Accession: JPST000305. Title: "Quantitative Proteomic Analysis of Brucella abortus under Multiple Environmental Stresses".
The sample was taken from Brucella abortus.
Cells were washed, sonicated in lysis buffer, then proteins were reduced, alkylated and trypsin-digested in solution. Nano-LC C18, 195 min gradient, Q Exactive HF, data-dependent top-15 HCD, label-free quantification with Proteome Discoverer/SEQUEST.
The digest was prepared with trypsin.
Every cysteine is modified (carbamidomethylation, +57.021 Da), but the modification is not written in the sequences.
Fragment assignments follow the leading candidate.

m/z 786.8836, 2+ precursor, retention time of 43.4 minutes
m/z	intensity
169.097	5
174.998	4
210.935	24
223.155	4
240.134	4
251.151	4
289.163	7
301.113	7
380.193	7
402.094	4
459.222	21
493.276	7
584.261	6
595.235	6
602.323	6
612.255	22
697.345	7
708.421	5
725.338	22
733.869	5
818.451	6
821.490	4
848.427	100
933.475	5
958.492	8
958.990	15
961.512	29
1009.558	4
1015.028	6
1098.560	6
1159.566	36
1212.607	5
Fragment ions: int. HL-CO (223.155), int. HL (251.151), y2 (289.163), a5 (584.261), b5-NH3 (595.235), b5 (612.255), a6 (697.345), b6 (725.338), y7 (848.427), y8 (961.512), y9 (1098.560), y10 (1212.607)
Best hit: CSLNHLPGYLENR
Confidence: strong
Other contenders: none in contention
Theoretical neutral mass: 1571.7515 Da
Explained intensity: 54%
Cleavages seen: 5 of 12
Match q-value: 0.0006
Neutral mass: 1571.753 Da
Termini: one end was not made by the enzyme